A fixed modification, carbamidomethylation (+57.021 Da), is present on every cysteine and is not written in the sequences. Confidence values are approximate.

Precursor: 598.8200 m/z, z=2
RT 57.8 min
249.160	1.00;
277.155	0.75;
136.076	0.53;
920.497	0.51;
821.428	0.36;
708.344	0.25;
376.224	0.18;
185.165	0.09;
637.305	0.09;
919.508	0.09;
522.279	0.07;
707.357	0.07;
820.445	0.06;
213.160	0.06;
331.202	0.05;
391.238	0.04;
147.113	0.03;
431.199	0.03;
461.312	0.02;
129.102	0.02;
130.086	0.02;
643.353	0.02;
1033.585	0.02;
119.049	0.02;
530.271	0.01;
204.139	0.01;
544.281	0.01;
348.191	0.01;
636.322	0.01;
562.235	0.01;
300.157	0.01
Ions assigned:
y(1) +K 147.11
y(3) +LM 391.24
y(4) +M 522.28
y(5) +N(deam) 637.31
y(6) +A 708.34
y(7) +L 821.43
y(8) +V 920.50
y(9) +L 1033.59
b(2) +YL 277.16
b(3) +V 376.22
y(1)-H2O 129.10
y(1)-NH3 130.09
a(2) 249.16
int. LV-CO 185.17
int. LV 213.16
int. LAN(deam) 300.16
int. LAN(deam)M 431.20
imm(Y) 136.08
Ranking:
* YLVLAN(deam)MLMK	good, 90%
PTMs: deamidation on N6 | Calculated mass: 1195.6345 Da | Bond coverage: 8 of 9 | Protein match: COP9 signalosome complex subunit 2 (COPS2, P61201) | Location: 279-288 | Protein's organism: Homo sapiens | Observed mass: 1195.625 Da | Order not shown by the fragments: L8-M9

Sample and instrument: Source organism: Homo sapiens. Digestion enzyme: trypsin. These are HCD spectra.